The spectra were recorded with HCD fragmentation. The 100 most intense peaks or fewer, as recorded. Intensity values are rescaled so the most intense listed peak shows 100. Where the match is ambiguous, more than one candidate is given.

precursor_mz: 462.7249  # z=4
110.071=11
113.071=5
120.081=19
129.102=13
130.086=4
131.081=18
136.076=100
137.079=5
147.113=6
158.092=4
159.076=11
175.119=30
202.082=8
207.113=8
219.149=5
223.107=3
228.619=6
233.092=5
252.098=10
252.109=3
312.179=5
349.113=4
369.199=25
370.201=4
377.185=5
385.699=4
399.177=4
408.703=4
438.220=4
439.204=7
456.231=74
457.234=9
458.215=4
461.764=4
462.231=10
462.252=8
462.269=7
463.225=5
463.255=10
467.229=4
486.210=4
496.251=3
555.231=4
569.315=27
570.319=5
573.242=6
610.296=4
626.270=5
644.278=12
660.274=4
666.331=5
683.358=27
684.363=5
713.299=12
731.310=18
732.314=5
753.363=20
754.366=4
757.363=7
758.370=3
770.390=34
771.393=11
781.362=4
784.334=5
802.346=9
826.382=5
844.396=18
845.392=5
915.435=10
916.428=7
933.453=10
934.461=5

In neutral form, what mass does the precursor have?
1846.870 Da. Working: subtract the proton mass 1.00728 from the m/z, then multiply by 4.

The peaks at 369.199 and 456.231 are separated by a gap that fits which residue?
The step is 87.032; serine (S) has residue mass 87.032 and matches it.

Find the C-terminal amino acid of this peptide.
R = arginine.

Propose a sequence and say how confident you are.
ASFNHSSALYSNLSGHR
Certainty: very strong, 99%

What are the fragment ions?
110.07 → imm(H)
120.08 → imm(F)
131.08 → a2
136.08 → imm(Y)
137.08 → imm(Y) 13C
158.09 → y1-NH3
159.08 → b2
175.12 → y1
202.08 → SN internal
228.62 → y4++
252.11 → NH internal
312.18 → y2
369.20 → y3
370.20 → y3 13C
377.19 → y7-NH3++
385.70 → y7++
399.18 → FNH internal
438.22 → y4-H2O
439.20 → y4-NH3
456.23 → y4
457.23 → y4 13C
458.22 → b9++
467.23 → y8++
486.21 → SFNH internal
569.32 → y5
570.32 → y5 13C
626.27 → b6-H2O
644.28 → b6
666.33 → y6-NH3
683.36 → y6
684.36 → y6 13C
713.30 → b7-H2O
731.31 → b7
732.31 → b7 13C
753.36 → y7-NH3
754.37 → y7-NH3 13C
770.39 → y7
771.39 → y7 13C
784.33 → b8-H2O
802.35 → b8
915.44 → b9
933.45 → y8
934.46 → y8 13C

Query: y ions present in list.
y1, y2, y3, y4, y5, y6, y7 and y8.

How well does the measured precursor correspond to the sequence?
Since the calculated m/z is 462.7250, the error works out to -0.3 ppm.

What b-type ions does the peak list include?
b2, b6, b7, b8 and b9.

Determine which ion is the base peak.
m/z 136.076, ion imm(Y), the immonium ion of tyrosine.